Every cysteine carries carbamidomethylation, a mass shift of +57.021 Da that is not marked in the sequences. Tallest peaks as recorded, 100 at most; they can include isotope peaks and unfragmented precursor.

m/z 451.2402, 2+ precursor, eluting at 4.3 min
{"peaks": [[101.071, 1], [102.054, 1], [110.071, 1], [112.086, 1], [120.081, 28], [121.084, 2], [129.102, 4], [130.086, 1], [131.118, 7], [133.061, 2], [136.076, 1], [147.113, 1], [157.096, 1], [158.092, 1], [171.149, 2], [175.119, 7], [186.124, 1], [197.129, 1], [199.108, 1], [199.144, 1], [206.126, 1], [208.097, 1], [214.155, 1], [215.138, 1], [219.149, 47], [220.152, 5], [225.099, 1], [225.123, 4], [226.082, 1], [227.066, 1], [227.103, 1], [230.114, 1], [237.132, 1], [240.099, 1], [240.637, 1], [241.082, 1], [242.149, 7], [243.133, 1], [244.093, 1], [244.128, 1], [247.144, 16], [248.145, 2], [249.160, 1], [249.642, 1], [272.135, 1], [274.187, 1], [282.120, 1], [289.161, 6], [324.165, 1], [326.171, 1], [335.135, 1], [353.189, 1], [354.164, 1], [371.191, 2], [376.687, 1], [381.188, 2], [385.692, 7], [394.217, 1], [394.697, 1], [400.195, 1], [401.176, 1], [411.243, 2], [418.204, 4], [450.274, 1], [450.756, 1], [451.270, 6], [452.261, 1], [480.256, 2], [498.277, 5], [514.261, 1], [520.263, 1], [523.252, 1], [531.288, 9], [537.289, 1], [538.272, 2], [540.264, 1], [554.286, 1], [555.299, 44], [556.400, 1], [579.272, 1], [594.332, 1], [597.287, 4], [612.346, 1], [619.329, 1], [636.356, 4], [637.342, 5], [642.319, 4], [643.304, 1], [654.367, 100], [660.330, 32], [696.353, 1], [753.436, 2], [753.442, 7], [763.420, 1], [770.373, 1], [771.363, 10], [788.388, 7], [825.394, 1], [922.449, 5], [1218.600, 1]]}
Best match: LQELENR
Reliability: 99%
Lower-ranked matches: none
Elemental formula: C37H64N12O14; Error: -0.7 ppm; Matched intensity: 24%; Stretches of unproven order: none
Identified fragments: 175.12 -> y1; 289.16 -> y2; 418.20 -> y3; 531.29 -> y4; 660.33 -> y5; 788.39 -> y6; 394.70 -> y6(2+); 242.15 -> b2; 371.19 -> b3; 158.09 -> y1-17; 272.14 -> y2-17; 400.20 -> y3-18; 401.18 -> y3-17; 514.26 -> y4-17; 642.32 -> y5-18; 643.30 -> y5-17; 770.37 -> y6-18; 771.36 -> y6-17; 385.69 -> y6-18(2+); 225.12 -> b2-17; 354.16 -> b3-17; 214.16 -> a2; 101.07 -> imm(Q); 102.05 -> imm(E); 112.09 -> imm(R-17)

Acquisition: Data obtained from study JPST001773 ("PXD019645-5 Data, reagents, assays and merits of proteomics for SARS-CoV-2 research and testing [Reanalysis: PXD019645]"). Digestion enzyme: trypsin. Data acquired on Orbitrap Fusion Lumos.